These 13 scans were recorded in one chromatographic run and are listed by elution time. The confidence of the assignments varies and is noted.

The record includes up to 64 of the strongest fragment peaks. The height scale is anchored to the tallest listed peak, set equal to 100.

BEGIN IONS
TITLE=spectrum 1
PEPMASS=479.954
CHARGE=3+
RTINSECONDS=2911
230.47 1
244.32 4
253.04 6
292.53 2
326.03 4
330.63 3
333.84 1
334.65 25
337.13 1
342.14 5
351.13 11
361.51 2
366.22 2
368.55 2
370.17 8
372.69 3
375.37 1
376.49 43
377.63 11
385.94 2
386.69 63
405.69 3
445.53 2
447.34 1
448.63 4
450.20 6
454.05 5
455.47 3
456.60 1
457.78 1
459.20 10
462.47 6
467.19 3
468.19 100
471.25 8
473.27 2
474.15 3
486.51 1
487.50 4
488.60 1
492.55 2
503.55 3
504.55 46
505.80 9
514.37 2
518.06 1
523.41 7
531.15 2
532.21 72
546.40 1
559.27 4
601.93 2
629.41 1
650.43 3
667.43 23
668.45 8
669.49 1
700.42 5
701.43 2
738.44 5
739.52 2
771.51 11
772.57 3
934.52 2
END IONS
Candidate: K[TMT6plex]PSSAAYQK[TMT6plex]
Confidence in the match: 85%
Close rivals: [TMT6plex]-KPSSAAYQK[TMT6plex] (10%)
Same sequence; the site is what is uncertain.
Modifications: a TMT 6/10/11-plex tag on K1 and a TMT 6/10/11-plex tag on K9 | Molecular formula: C59[13C]8H110N14[15N]2O18 | Theoretical neutral mass: 1436.8393 Da | Cleavages seen: 6 of 8 | Protein: Syndecan-2 (Sdc2, P43407) | Organism: Mus musculus | Residues the ladder does not order: K1-P2
Identified fragments, taking the likeliest candidate: 334.65 y3^2; 351.13 b5^2; 370.17 y4^2; 376.49 y1; 377.63 y1 13C; 386.69 b6^2; 455.47 b2; 456.60 b2 13C; 459.20 b7-H2O^2 or b7-NH3^2; 468.19 b7^2; 504.55 y2; 514.37 a3; 532.21 b8^2; 629.41 b4; 650.43 y3-NH3; 667.43 y3; 668.45 y3 13C; 700.42 b5; 701.43 b5 13C; 738.44 y4; 739.52 y4 13C; 771.51 b6; 772.57 b6 13C; 934.52 b7

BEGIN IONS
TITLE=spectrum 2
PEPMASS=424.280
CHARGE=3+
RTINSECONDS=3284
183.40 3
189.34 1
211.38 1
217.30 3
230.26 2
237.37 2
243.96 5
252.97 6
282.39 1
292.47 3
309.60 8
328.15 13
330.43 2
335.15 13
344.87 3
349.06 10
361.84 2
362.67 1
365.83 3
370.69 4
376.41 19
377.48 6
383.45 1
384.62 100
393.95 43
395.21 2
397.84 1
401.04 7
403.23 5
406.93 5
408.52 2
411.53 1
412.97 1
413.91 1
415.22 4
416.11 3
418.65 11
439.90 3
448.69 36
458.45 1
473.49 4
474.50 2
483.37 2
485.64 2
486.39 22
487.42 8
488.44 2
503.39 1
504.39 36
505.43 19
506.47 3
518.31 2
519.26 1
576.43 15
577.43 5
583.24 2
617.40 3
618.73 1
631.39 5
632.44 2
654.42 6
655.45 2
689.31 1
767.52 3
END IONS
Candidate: K[TMT6plex]GPAAIQK[TMT6plex]
Confidence in the match: 45%
Close rivals: [TMT6plex]-KGPAAIQK[TMT6plex] (15%); another sequence or form (40%)
Same sequence; the site is what is uncertain.
Identified fragments, taking the likeliest candidate: 292.47 b4^2; 309.60 y3^2; 328.15 b5^2; 344.87 y4^2; 376.41 y1; 377.48 y1 13C; 384.62 b6^2; 415.22 b2; 418.65 precursor-H2O^3; 448.69 b7^2; 486.39 y2-H2O; 504.39 y2; 617.40 y3; 654.42 b5; 655.45 b5 13C; 767.52 b6

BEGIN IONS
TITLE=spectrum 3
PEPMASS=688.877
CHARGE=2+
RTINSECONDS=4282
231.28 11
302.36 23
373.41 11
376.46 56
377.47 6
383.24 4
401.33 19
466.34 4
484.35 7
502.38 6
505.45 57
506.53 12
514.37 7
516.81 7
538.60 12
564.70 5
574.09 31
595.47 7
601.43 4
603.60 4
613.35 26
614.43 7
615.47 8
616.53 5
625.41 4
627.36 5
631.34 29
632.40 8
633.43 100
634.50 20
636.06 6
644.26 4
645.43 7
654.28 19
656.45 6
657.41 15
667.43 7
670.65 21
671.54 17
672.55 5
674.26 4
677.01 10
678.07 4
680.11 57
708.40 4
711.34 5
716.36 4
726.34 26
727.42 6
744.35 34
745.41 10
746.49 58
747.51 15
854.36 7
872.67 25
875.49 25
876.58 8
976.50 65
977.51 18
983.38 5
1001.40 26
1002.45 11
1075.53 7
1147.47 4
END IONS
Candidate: TEAVTEIQEK[TMT6plex]
Confidence in the match: 99%
Close rivals: none
Modifications: a TMT 6/10/11-plex tag on K10 | Molecular formula: C56[13C]4H102N13[15N]O22 | Theoretical neutral mass: 1375.7398 Da | Cleavages seen: 8 of 9 | Protein: Nucleolar RNA helicase 2 (Ddx21, Q9JIK5) | Organism: Mus musculus | Residues the ladder does not order: T1-E2
Identified fragments: 231.28 b2; 302.36 b3; 373.41 a4; 376.46 y1; 377.47 y1 13C; 383.24 b4-H2O; 401.33 b4; 484.35 b5-H2O; 502.38 b5; 505.45 y2; 506.53 y2 13C; 538.60 y7^2; 574.09 y8^2; 613.35 b6-H2O; 614.43 b6-H2O 13C; 615.47 y3-H2O; 631.34 b6; 632.40 b6 13C; 633.43 y3; 634.50 y3 13C; 680.11 precursor-H2O^2; 726.34 b7-H2O; 727.42 b7-H2O 13C; 744.35 b7; 745.41 b7 13C; 746.49 y4; 747.51 y4 13C; 854.36 b8-H2O; 872.67 b8; 875.49 y5; 876.58 y5 13C; 976.50 y6; 977.51 y6 13C; 983.38 b9-H2O; 1001.40 b9; 1002.45 b9 13C; 1075.53 y7

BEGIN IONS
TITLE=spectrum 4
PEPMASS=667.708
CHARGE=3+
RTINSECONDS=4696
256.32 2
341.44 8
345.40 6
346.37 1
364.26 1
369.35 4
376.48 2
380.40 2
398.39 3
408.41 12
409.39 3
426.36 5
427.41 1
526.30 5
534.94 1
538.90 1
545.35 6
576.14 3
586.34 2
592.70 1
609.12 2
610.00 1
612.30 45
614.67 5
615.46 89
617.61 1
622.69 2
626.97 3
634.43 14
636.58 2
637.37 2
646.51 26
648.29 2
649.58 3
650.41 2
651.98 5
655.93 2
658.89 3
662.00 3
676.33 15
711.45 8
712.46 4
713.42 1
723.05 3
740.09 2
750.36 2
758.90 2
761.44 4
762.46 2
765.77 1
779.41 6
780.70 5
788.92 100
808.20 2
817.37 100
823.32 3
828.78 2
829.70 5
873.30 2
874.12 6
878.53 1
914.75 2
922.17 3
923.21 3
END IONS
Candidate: TGPIGPQGAPGK[TMT6plex]PGPDGLR
Confidence in the match: 99%
Close rivals: none
Modifications: a TMT 6/10/11-plex tag on K12 | Molecular formula: C85[13C]4H146N25[15N]O26 | Theoretical neutral mass: 2000.1006 Da | Cleavages seen: 9 of 18 | Protein: Collagen alpha-1(V) chain (Col5a1, O88207) | Organism: Mus musculus | Residues the ladder does not order: T1-G2, P6-Q7, G8-A9, P10-K12, P13-G14, P15-D16, G17-R19
Identified fragments: 256.32 b3; 345.40 y3; 369.35 b4; 408.41 b5-H2O or y10^3; 426.36 b5; 427.41 b5 13C; 612.30 y10^2; 615.46 y17^3; 634.43 b7-NH3 or y18^3; 676.33 y12^2; 711.45 y7; 712.46 y7 13C; 723.05 b14^2; 788.92 y14^2; 817.37 y15^2; 922.17 y17^2

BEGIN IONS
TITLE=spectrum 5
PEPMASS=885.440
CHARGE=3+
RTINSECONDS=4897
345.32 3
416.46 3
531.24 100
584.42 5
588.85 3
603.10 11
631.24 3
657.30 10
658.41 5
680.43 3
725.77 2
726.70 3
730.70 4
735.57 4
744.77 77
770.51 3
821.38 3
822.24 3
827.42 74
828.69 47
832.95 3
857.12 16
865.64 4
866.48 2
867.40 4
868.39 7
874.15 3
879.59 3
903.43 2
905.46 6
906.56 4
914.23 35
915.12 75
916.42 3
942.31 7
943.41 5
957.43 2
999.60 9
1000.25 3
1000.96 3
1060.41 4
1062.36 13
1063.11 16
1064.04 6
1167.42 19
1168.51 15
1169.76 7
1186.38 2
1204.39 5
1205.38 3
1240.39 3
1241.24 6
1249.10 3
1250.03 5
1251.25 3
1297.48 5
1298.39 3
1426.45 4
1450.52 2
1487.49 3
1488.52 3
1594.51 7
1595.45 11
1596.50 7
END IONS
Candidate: [TMT6plex]-GEDGK[TMT6plex]DGSPGEPGAN[Deamidated]GLPGAAGER
Confidence in the match: 90%
Close rivals: none
Modifications: a TMT 6/10/11-plex tag on the N-terminus, a TMT 6/10/11-plex tag on K5 and deamidation on N15 | Molecular formula: C104[13C]8H178N30[15N]2O42 | Theoretical neutral mass: 2653.2985 Da | Cleavages seen: 9 of 23 | Protein: Collagen alpha-1(III) chain (Col3a1, P08121) | Organism: Mus musculus | Residues the ladder does not order: G1-D3, G4-D6, G7-S8, P9-E11, P12-G13, P18-R24
Identified fragments: 531.24 b3; 584.42 y13^2; 603.10 b8^2; 657.30 y7; 658.41 y7 13C; 725.77 y16^2; 744.77 b11^2; 770.51 y8; 821.38 b13^2; 827.42 y9; 857.12 b14^2; 914.23 b15^2; 942.31 y10; 943.41 y10 13C; 999.60 b17^2; 1060.41 b6; 1062.36 y21^2; 1167.42 y13; 1168.51 y13 13C; 1450.52 y16

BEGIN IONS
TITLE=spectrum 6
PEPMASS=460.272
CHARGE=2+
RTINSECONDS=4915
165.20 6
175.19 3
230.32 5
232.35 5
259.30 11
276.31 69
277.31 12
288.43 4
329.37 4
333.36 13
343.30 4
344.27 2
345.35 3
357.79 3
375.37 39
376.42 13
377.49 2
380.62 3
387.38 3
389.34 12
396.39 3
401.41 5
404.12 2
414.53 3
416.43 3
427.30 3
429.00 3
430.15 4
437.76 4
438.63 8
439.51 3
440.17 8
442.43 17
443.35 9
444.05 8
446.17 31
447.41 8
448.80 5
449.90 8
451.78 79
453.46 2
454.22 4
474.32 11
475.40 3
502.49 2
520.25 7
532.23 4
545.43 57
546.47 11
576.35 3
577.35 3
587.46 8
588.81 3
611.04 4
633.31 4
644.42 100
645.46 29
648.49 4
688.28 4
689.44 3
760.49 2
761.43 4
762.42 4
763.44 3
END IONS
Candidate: FQVVLTGR
Confidence in the match: 99%
Close rivals: none
Modifications: none | Molecular formula: C42H70N12O11 | Theoretical neutral mass: 918.5287 Da | Cleavages seen: 6 of 7 | Protein: Anthrax toxin receptor 2 (Antxr2, Q6DFX2) | Organism: Mus musculus | Residues the ladder does not order: F1-Q2
Identified fragments: 175.19 y1; 232.35 y2; 259.30 b2-NH3; 276.31 b2; 333.36 y3; 375.37 b3; 376.42 b3 13C; 446.17 y4; 474.32 b4; 475.40 b4 13C; 545.43 y5; 546.47 y5 13C; 587.46 b5; 644.42 y6; 645.46 y6 13C

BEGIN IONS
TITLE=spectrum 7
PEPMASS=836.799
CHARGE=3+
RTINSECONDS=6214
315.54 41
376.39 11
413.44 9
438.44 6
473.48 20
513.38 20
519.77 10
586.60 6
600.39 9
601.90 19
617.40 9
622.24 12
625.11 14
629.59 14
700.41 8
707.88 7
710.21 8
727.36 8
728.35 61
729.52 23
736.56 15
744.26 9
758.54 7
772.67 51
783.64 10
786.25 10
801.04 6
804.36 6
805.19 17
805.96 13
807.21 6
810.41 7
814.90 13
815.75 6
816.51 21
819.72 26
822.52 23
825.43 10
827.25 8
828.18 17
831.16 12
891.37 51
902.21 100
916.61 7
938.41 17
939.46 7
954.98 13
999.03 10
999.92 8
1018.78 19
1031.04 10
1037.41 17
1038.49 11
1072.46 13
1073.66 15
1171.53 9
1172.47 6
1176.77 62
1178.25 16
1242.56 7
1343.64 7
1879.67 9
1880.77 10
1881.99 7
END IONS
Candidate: [TMT6plex]-N[Ammonia-loss]GESQPLVQTAVTNIDRPK[TMT6plex]
Confidence in the match: 65%
Close rivals: [TMT6plex]-NGESQ[Ammonia-loss]PLVQTAVTNIDRPK[TMT6plex] (5%); another sequence or form (30%)
Same sequence; the site is what is uncertain.
Identified fragments, taking the likeliest candidate: 315.54 y3^2; 376.39 y1; 413.44 b6^2; 473.48 y2; 513.38 b3; 586.60 y8^2; 600.39 b4; 622.24 y9^2; 625.11 b10-H2O^2; 629.59 y3; 700.41 a5; 728.35 b5 or y18^3; 736.56 y11^2; 786.25 y12^2; 825.43 b6; 831.16 precursor-H2O^3; 891.37 y14^2; 938.41 b7; 939.46 b7 13C; 954.98 y15^2; 999.03 y16^2; 1018.78 b17^2; 1037.41 b8; 1038.49 b8 13C; 1072.46 y7; 1171.53 y8; 1172.47 y8 13C; 1242.56 y9; 1343.64 y10

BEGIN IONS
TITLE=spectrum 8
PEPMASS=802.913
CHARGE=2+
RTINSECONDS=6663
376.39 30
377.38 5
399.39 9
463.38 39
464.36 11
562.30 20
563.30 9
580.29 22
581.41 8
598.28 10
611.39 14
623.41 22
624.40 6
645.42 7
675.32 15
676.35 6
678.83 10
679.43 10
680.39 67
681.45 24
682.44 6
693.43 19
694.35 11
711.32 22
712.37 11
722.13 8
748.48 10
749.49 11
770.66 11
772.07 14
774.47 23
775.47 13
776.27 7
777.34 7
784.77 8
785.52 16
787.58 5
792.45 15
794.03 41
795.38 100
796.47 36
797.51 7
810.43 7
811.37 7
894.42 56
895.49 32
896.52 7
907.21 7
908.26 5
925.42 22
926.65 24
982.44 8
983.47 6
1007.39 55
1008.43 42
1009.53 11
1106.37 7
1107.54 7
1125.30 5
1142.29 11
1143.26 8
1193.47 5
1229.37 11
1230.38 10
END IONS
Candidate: FTYSVLVDGC[Carbamidomethyl]SK[TMT6plex]
Confidence in the match: 99%
Close rivals: none
Modifications: carbamidomethylation on C10 and a TMT 6/10/11-plex tag on K12 | Molecular formula: C69[13C]4H114N15[15N]O22S | Theoretical neutral mass: 1603.8119 Da | Cleavages seen: 8 of 11 | Protein: Collagen alpha-2(I) chain (Col1a2, Q01149) | Organism: Mus musculus | Residues the ladder does not order: F1-T2, Y3-V5
Identified fragments: 376.39 y1; 377.38 y1 13C; 463.38 y2; 464.36 y2 13C; 580.29 b5-H2O; 581.41 b5-H2O 13C; 598.28 b5; 623.41 y3; 624.40 y3 13C; 678.83 y10^2; 680.39 y4; 681.45 y4 13C; 693.43 b6-H2O; 694.35 b6-H2O 13C; 711.32 b6; 712.37 b6 13C; 792.45 b7-H2O; 794.03 precursor-H2O^2; 795.38 y5; 796.47 y5 13C; 810.43 b7; 894.42 y6; 895.49 y6 13C; 925.42 b8; 982.44 b9; 983.47 b9 13C; 1007.39 y7; 1008.43 y7 13C

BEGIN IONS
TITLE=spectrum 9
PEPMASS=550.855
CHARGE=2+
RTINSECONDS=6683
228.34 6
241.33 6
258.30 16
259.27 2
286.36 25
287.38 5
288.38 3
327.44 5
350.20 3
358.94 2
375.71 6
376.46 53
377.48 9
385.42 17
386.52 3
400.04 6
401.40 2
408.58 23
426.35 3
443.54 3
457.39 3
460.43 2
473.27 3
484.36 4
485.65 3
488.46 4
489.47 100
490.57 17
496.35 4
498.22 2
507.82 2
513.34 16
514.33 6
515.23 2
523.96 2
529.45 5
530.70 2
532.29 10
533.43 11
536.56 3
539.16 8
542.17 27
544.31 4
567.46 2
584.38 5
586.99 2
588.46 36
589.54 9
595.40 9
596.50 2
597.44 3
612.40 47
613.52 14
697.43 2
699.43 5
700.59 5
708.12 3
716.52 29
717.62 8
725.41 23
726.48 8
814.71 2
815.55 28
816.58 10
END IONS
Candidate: WVVQVLK[TMT6plex]
Confidence in the match: 99%
Close rivals: none
Modifications: a TMT 6/10/11-plex tag on K7 | Molecular formula: C51[13C]4H90N11[15N]O11 | Theoretical neutral mass: 1099.6957 Da | Cleavages seen: 5 of 6 | Protein: Flavin-containing monooxygenase 1 (Fmo1, P50285) | Organism: Mus musculus | Residues the ladder does not order: W1-V2
Identified fragments: 258.30 a2; 286.36 b2; 376.46 y1; 377.48 y1 13C; 385.42 b3; 386.52 b3 13C; 408.58 y5^2; 489.47 y2; 490.57 y2 13C; 496.35 b4-NH3; 513.34 b4; 514.33 b4 13C; 542.17 precursor-H2O^2; 588.46 y3; 589.54 y3 13C; 595.40 b5-NH3; 596.50 b5-NH3 13C; 612.40 b5; 613.52 b5 13C; 716.52 y4; 717.62 y4 13C; 725.41 b6; 726.48 b6 13C; 815.55 y5; 816.58 y5 13C

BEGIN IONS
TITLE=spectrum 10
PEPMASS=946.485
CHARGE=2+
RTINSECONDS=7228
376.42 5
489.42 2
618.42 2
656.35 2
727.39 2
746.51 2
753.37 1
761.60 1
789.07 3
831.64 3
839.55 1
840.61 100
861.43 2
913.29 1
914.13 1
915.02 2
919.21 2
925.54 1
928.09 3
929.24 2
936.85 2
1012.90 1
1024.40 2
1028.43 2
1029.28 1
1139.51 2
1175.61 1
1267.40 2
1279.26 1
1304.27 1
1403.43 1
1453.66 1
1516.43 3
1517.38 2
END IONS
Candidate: IVPEWQDYDQEIK[TMT6plex]
Confidence in the match: 99%
Close rivals: none
Modifications: a TMT 6/10/11-plex tag on K13 | Molecular formula: C84[13C]4H131N18[15N]O27 | Theoretical neutral mass: 1890.9566 Da | Cleavages seen: 5 of 12 | Protein: UDP-glucose:glycoprotein glucosyltransferase 1 (Uggt1, Q6P5E4) | Organism: Mus musculus | Residues the ladder does not order: I1-V2, P3-Q6, D7-Y8, Q10-I12
Identified fragments: 376.42 y1; 746.51 y4; 753.37 b6; 831.64 y11-H2O^2; 840.61 y11^2; 861.43 y5; 1139.51 y7; 1516.43 b12; 1517.38 b12 13C

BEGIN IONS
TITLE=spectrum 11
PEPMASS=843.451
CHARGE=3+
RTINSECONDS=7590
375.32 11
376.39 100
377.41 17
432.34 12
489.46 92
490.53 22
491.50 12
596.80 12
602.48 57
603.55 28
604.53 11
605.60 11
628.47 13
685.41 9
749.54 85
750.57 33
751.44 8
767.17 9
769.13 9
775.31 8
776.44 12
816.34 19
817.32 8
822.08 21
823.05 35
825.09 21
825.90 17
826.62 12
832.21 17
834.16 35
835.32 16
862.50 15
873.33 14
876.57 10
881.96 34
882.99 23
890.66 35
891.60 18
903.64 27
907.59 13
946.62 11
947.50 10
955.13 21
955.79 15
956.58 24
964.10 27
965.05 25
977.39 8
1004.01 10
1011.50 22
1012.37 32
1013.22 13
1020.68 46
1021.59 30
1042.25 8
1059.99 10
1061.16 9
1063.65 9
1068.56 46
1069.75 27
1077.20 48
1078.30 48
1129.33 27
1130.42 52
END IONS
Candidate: IITHPNFNGNTLDNDIM[Oxidation]LIK[TMT6plex]
Confidence in the match: 90%
Close rivals: none
Modifications: oxidation on M17 and a TMT 6/10/11-plex tag on K20 | Molecular formula: C109[13C]4H183N28[15N]O34S | Theoretical neutral mass: 2527.3307 Da | Cleavages seen: 7 of 19 | Protein: Trypsin (P00761) | Organism: Sus scrofa | Residues the ladder does not order: I1-T11, L12-N14
Identified fragments: 375.32 y4^2; 376.39 y1; 377.41 y1 13C; 489.46 y2; 490.53 y2 13C; 602.48 y3; 603.55 y3 13C; 605.60 b11^2; 749.54 y4; 750.57 y4 13C; 776.44 b14^2; 825.09 b15-H2O^2; 834.16 b15^2; 862.50 y5; 890.66 b16^2; 955.13 b17-H2O^2; 964.10 b17^2; 977.39 b9-NH3; 1011.50 b18-H2O^2; 1020.68 b18^2; 1077.20 b19^2

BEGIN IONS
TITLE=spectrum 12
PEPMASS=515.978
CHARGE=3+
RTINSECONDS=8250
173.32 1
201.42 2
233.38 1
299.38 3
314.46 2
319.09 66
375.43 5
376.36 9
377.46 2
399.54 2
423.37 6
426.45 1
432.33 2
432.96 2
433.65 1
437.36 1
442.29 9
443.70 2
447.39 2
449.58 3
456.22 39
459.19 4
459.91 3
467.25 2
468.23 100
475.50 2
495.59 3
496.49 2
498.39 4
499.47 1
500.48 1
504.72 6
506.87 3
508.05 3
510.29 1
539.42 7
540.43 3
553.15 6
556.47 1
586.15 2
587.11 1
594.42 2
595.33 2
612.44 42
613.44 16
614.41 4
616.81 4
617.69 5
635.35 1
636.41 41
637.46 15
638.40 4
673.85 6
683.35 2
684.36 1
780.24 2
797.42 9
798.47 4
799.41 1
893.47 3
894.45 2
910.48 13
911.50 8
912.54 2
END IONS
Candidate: SLLQAVANLPYK[TMT6plex]
Confidence in the match: 99%
Close rivals: none
Modifications: a TMT 6/10/11-plex tag on K12 | Molecular formula: C69[13C]4H121N16[15N]O19 | Theoretical neutral mass: 1544.9129 Da | Cleavages seen: 8 of 11 | Protein: Collagen alpha-1(XII) chain (Col12a1, Q60847) | Organism: Mus musculus | Residues the ladder does not order: S1-L3, A5-V6
Identified fragments: 319.09 y3^2; 375.43 y4^2; 376.36 y1; 377.46 y1 13C; 432.33 y5^2; 442.29 b4; 456.22 b9^2; 468.23 y6^2; 539.42 y2; 553.15 y8^2; 612.44 b6; 613.44 b6 13C; 616.81 y9^2; 636.41 y3; 637.46 y3 13C; 683.35 b7; 684.36 b7 13C; 797.42 b8; 798.47 b8 13C; 910.48 b9; 911.50 b9 13C

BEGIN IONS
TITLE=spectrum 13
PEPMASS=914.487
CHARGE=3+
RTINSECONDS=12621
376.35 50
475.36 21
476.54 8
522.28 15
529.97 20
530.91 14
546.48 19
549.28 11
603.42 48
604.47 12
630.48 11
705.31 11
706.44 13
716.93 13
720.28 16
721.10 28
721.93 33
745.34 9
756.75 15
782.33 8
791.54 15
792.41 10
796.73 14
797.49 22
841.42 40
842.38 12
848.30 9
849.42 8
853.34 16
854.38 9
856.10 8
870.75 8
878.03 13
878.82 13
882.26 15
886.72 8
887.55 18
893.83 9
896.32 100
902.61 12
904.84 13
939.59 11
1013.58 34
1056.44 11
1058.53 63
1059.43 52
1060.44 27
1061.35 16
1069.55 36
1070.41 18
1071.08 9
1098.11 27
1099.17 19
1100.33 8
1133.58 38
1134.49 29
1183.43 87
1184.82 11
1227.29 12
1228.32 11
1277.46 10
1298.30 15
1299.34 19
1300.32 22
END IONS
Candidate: [TMT6plex]-NM[Oxidation]NVEEMLASEVLGDFLGAVK[TMT6plex] isolated at M+1
Confidence in the match: 80%
Close rivals: [TMT6plex]-NMNVEEM[Oxidation]LASEVLGDFLGAVK[TMT6plex] isolated at M+1 (10%)
Same sequence; the site is what is uncertain.
Protein: Epsilon-sarcoglycan (Sgce, O70258) | Organism: Mus musculus
Identified fragments, taking the likeliest candidate: 376.35 y1; 475.36 y2; 476.54 y2 13C; 546.48 y3; 603.42 y4; 604.47 y4 13C; 853.34 b13^2; 882.26 b14^2; 939.59 b15^2; 1069.55 b17^2; 1098.11 b18^2; 1133.58 b19^2; 1183.43 b20^2; 1277.46 b9

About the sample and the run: This sample is of Mus musculus origin. Experimental condition: strain: C2C12; material: myoblast cells; treatment: APEX-galectin-1 proximity labeling; extract: streptavidin enrichment of biotinylated proteins. The peptides result from digestion with trypsin. Spectra were acquired by CID fragmentation; the instrument was Orbitrap Fusion. Low-resolution MS/MS; allow 0.5 m/z on fragment masses.